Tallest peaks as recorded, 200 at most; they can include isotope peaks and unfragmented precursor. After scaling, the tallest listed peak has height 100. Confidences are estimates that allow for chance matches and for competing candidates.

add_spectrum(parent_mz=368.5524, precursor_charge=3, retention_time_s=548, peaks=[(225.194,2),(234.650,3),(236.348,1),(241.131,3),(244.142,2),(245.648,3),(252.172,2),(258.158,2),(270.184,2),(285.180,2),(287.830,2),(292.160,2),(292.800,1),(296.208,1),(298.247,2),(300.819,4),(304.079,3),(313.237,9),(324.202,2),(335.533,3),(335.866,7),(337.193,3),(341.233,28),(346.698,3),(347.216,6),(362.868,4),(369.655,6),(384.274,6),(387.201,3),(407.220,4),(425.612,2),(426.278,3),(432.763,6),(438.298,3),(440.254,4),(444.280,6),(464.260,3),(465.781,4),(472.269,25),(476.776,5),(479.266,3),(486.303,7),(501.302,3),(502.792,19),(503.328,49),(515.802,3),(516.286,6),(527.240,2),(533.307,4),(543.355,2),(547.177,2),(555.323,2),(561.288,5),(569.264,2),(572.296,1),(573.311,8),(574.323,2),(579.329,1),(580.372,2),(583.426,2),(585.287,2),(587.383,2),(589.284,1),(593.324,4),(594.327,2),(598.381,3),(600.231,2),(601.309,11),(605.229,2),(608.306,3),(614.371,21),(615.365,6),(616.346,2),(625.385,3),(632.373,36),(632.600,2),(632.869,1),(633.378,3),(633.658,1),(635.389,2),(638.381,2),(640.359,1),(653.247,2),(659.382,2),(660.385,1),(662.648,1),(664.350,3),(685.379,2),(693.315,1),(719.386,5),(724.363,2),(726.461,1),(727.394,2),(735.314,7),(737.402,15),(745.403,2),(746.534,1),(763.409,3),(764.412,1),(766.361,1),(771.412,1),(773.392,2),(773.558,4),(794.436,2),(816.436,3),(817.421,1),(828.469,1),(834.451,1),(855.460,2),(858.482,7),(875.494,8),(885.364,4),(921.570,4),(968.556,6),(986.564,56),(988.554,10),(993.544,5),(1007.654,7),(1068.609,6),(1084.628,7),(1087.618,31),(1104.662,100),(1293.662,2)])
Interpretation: RLAMETRKV, high, 99%
Elemental formula: C46H86N16O13S
Monoisotopic mass: 1102.6281 Da
Precursor error: +6.6 ppm
Share of listed intensity explained: 42%
From protein: VPS35 endosomal protein-sorting factor-like (VPS35L, Q7Z3J2)
Position in protein: 680-688
Residues the ladder does not order: R1-L2, T6-R7
Assigned peaks: y4²⁺ = 252.172; b2 = 270.184; b5-H2O²⁺ = 292.160; a3 = 313.237; b3-NH3 = 324.202; b3 = 341.233; precursor-NH3³⁺ = 362.868; y3-H2O = 384.274; internal ETR = 387.201; a4 = 444.280; b4 = 472.269; y4-NH3 = 486.303; y4 = 503.328; a5 = 573.311; a5 isotope = 574.323; b5 = 601.309; y5-H2O = 614.371; y5-NH3 = 615.365; y5 = 632.373; y5 isotope = 633.378; y6-H2O = 745.403; y6 = 763.409; y6 isotope = 764.412; y7-H2O = 816.436; y7-NH3 = 817.421; y7 = 834.451; b7 = 858.482; b8-H2O = 968.556; b8 = 986.564

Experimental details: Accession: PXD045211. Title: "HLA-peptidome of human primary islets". Origin (species): Homo sapiens. Sample conditions: material: pancreatic islets; clinical group: non-diabetic donor; treatment: none (untreated); extract: HLA class I-bound peptides (W6/32 immunoprecipitation). These peptides were analyzed without prior protease digestion. The instrument in this experiment was timsTOF SCP.